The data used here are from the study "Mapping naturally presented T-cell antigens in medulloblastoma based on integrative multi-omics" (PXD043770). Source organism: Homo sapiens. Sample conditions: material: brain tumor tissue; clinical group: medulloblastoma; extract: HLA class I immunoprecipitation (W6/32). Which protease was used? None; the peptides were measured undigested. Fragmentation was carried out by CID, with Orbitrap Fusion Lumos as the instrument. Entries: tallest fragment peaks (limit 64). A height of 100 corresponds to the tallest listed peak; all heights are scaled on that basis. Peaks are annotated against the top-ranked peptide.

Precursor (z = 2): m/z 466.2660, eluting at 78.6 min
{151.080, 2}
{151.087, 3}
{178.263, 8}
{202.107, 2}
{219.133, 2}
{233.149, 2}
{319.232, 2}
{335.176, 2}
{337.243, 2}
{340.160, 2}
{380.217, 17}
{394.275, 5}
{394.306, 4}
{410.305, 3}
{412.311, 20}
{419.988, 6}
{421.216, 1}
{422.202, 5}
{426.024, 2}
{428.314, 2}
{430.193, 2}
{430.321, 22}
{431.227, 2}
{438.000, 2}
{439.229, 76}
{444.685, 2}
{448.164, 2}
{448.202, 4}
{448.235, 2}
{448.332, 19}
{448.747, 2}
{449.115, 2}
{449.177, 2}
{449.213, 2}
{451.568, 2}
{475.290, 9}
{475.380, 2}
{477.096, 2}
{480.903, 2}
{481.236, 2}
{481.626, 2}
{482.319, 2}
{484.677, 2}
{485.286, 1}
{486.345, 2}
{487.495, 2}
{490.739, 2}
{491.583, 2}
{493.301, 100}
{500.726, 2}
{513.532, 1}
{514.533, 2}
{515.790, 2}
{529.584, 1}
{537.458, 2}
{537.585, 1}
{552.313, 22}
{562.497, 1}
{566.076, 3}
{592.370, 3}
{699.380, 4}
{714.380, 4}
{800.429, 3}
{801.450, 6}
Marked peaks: 233.149 y2 | 380.217 y3 | 493.301 y4 | 592.370 y5 | 340.160 b4 | 439.229 b5 | 552.313 b6 | 699.380 b7 | 800.429 b8 | 475.290 y4-18 | 421.216 b5-18 | 422.202 b5-17
Proposed sequence: GPNAVIFTL
How sure: strong, 90%
Next best: NPNLLFTL, very weak, 5%
The fragments do not clearly separate these candidates.
PTMs: none
Elemental formula: C44H70N10O12
Calculated monoisotopic mass: 930.5175 Da
Intensity explained: 58%
Protein match: Diphosphomevalonate decarboxylase (MVD, P53602)
Position in protein: 307-315
Stretches of unproven order: G1-A4